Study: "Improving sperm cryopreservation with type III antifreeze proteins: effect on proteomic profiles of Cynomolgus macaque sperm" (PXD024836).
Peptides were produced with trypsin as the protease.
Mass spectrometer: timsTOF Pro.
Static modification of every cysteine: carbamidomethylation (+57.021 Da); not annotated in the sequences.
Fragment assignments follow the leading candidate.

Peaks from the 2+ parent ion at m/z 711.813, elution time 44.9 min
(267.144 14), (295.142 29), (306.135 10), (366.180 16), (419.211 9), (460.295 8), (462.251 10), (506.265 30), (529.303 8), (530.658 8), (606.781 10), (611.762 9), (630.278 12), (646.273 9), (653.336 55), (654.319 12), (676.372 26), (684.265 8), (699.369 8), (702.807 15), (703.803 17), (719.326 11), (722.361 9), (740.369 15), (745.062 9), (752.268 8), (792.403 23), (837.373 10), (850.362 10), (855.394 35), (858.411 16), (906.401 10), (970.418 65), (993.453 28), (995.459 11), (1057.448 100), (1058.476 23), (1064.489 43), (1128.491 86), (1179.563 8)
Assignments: 1057.448 = y9, 1128.491 = y10, 970.418 = y8, 653.336 = y5, 1064.489 = y10-CH4SO, 855.394 = y7, 506.265 = y4, 295.142 = b2, 993.453 = y9-CH4SO, 676.372 = y6-CH4SO, 366.180 = b3, 702.807 = precursor-H2O²⁺, 740.369 = y6, 267.144 = a2, 837.373 = y7-H2O, 722.361 = y6-H2O
Best match: FFASDDSFAM[Oxidation]IR (prob. 99%)
Monoisotopic mass: 1421.6286 Da; Share of listed intensity explained: 68%; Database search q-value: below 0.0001; Measured neutral mass: 1421.611 Da; Residues whose order the peaks leave open: A9-R12